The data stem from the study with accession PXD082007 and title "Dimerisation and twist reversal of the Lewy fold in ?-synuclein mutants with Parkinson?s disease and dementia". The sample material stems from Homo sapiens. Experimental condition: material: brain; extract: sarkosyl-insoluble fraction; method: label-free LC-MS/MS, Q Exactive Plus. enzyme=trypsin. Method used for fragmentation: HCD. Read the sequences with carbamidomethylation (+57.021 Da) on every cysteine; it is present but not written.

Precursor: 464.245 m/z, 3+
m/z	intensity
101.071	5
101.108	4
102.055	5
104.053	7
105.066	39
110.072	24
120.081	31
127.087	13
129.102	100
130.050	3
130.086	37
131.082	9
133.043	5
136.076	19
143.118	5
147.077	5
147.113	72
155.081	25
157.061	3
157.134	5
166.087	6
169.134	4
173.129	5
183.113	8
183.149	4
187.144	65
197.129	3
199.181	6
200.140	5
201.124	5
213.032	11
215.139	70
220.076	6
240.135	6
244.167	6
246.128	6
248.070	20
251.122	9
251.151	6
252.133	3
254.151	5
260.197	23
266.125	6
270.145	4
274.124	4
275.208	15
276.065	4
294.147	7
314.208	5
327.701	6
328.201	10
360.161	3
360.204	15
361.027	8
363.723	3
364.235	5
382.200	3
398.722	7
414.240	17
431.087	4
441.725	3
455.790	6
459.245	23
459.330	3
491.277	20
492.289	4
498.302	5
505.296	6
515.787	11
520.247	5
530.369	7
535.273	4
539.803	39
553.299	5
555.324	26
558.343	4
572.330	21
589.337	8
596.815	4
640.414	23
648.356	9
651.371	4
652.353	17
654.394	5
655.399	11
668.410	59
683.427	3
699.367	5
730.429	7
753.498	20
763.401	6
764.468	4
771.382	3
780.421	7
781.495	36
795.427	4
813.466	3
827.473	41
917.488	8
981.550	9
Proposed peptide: SCLLHQFTEKK
How sure: confident, 99%
PTMs: only the fixed ones
Molecular formula: C61H99N17O18S
Matched intensity: 32%
Taxon: Homo sapiens
Neutral mass: 1389.713 Da
Order not shown by the fragments: S1-C2, Q6-F7, T8-E9
Peak annotations: 101.071 (Imm-Q), 101.108 (Imm-K), 102.055 (Imm-E), 110.072 (Imm-H), 120.081 (Imm-F), 129.102 (y1-18), 130.086 (y1-17), 133.043 (Imm-C(cam)), 147.113 (y1), 220.076 (a2), 248.070 (b2), 275.208 (y2), 364.235 (int(LLH)), 382.200 (y6-17(2+)), 459.245 (y7(2+)), 492.289 (int(LLHQ)), 505.296 (y4), 515.787 (y8(2+)), 572.330 (y9(2+)), 763.401 (y6-17), 780.421 (y6), 917.488 (y7)